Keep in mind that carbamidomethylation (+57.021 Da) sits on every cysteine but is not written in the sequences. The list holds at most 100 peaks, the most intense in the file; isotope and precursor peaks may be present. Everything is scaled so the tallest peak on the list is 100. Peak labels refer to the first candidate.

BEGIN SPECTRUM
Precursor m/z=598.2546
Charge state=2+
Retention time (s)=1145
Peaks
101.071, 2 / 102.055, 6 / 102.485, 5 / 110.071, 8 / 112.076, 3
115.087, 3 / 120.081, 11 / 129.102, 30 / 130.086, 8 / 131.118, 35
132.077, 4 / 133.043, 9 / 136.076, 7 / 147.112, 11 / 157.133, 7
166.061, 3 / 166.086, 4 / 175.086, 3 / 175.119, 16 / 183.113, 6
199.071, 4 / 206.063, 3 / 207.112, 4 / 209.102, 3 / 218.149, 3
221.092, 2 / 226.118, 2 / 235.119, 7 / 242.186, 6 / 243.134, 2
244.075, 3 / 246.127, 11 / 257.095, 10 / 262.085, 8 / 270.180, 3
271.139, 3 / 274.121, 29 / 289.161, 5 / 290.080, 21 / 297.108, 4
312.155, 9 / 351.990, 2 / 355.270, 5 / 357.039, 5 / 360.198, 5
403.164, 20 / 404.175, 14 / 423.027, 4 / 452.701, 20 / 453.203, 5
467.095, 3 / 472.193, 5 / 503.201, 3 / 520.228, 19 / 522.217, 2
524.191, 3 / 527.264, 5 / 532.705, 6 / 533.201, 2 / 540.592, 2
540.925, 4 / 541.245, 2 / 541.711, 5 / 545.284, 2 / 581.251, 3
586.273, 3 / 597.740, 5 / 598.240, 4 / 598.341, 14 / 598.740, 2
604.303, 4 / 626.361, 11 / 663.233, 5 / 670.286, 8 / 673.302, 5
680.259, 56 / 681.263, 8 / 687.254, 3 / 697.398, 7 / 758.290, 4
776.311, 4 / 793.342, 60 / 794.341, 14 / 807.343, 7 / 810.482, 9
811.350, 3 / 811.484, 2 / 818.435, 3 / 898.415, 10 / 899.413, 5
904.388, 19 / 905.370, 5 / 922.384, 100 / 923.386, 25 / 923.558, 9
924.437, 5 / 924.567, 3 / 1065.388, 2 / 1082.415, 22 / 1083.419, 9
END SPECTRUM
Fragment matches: E immonium = 102.06 | C(cam) immonium = 133.04 | y1 = 175.12 | int EL = 243.13 | a2 = 246.13 | int CE-CO = 262.09 | b2 = 274.12 | y2 = 289.16 | int CE = 290.08 | y3 = 360.20 | b3 = 403.16 | y4-NH3 = 503.20 | y4 = 520.23 | y8-H2O²⁺ = 532.71 | y8²⁺ = 541.71 | y5-NH3 = 663.23 | y5 = 680.26 | y5 M+1 = 681.26 | y6-NH3 = 776.31 | y6 = 793.34 | y6 M+1 = 794.34 | y7 = 922.38 | y7 M+1 = 923.39 | y8-NH3 = 1065.39 | y8 = 1082.42 | y8 M+1 = 1083.42
Putative peptide: LCELCCANR (0.99)
Calculated mass: 1194.4944 Da
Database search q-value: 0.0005
Protein: AarF domain-containing protein kinase 1 (ADCK1, Q86TW2)
Species: Homo sapiens
Order not shown by the fragments: none

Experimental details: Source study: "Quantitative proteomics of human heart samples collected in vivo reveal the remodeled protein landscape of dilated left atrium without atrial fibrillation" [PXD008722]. In terms of species, the sample is from Homo sapiens. Conditions of this sample: material: right atrium biopsy; clinical group: mitral valve regurgitation; fraction: 1. Protease used: trypsin. Instrument: Q Exactive; fragmentation: HCD.